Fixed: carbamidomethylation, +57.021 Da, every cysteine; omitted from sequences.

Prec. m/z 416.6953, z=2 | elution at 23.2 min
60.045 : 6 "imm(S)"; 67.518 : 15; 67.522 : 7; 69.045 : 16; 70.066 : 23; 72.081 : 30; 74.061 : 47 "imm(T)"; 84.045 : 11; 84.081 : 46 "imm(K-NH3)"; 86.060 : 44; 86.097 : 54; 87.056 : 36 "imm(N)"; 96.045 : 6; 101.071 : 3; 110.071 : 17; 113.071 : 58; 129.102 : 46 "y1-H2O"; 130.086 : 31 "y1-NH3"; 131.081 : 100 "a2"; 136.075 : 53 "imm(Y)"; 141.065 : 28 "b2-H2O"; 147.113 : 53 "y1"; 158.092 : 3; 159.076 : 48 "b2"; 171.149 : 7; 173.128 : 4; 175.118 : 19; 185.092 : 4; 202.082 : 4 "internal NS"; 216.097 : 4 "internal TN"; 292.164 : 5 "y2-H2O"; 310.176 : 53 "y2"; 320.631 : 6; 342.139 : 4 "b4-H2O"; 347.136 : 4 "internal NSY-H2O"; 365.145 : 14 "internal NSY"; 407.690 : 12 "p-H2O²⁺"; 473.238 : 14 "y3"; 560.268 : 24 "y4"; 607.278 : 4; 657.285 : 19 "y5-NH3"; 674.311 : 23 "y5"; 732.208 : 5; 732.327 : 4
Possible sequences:
- GTNSYYK (99%)
Precursor error: -0.3 ppm | Backbone bonds with an ion: 5 of 6 | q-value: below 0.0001 | Measured neutral mass: 831.376 Da | Residues whose order the peaks leave open: G1-T2

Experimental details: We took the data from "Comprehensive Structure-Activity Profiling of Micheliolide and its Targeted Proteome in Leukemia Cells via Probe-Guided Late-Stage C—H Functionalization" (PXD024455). Species sampled: Homo sapiens. Protease used: trypsin. Instrument used: Q Exactive Plus. Fragmentation used: HCD.